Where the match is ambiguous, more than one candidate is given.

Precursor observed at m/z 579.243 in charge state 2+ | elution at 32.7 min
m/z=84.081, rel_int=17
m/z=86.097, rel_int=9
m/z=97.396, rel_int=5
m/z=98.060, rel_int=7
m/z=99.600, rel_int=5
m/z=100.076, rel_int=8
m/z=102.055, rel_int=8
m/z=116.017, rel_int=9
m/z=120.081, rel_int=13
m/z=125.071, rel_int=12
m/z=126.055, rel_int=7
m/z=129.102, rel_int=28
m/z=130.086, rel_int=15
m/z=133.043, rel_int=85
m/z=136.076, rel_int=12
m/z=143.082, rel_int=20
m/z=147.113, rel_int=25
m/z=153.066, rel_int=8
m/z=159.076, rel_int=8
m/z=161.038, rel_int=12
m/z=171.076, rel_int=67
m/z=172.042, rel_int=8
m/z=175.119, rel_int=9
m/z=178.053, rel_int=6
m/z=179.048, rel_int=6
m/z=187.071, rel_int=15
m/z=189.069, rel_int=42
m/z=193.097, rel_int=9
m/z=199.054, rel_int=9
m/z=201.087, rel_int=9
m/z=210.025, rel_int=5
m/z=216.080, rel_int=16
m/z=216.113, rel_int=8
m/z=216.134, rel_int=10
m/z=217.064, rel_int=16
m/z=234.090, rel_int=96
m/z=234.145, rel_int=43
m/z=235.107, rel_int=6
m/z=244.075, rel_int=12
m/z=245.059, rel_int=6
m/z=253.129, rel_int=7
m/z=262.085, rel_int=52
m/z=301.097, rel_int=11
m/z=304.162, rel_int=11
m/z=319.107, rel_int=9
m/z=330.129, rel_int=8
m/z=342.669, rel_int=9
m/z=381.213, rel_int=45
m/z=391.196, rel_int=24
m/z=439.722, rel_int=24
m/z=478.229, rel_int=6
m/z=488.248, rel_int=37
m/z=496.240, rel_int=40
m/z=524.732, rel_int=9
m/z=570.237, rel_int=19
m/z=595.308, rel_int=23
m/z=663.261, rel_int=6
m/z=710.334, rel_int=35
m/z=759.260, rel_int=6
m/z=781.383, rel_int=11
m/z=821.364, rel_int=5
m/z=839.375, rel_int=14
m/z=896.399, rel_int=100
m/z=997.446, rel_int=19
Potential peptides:
1. C[Carbamidomethyl]TGEDVDFSK	99%
Modified residues: carbamidomethylation on C1
Chemical formula: C47H72N12O20S
Monoisotopic mass: 1156.4707 Da
Explained intensity: 62%
Precursor neutral mass: 1156.471 Da
Residues whose order the peaks leave open: none
Explained peaks: 147.113 y_1 | 234.145 y_2 | 381.213 y_3 | 496.240 y_4 | 595.308 y_5 | 710.334 y_6 | 839.375 y_7 | 896.399 y_8 | 997.446 y_9 | 262.085 b_2 | 319.107 b_3 | 129.102 y_1-H2O | 130.086 y_1-NH3 | 216.134 y_2-H2O | 478.229 y_4-H2O | 821.364 y_7-H2O | 244.075 b_2-H2O | 301.097 b_3-H2O | 759.260 b_7-H2O | 133.043 a_1 | 234.090 a_2 | 570.237 precursor-H2O 2+ | 159.076 internal TG | 187.071 internal GE | 235.107 internal FS | 330.129 internal DVD | 84.081 immonium K-NH3 | 102.055 immonium E | 120.081 immonium F

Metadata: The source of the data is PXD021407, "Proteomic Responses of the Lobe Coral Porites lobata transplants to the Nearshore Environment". Sampled organism(s): Porites lobata. Sample conditions: material: coral fragment; extract: host S9 post-mitochondrial protein fraction, tryptic digest. The peptides result from digestion with trypsin. Instrument and fragmentation method: Q Exactive, HCD.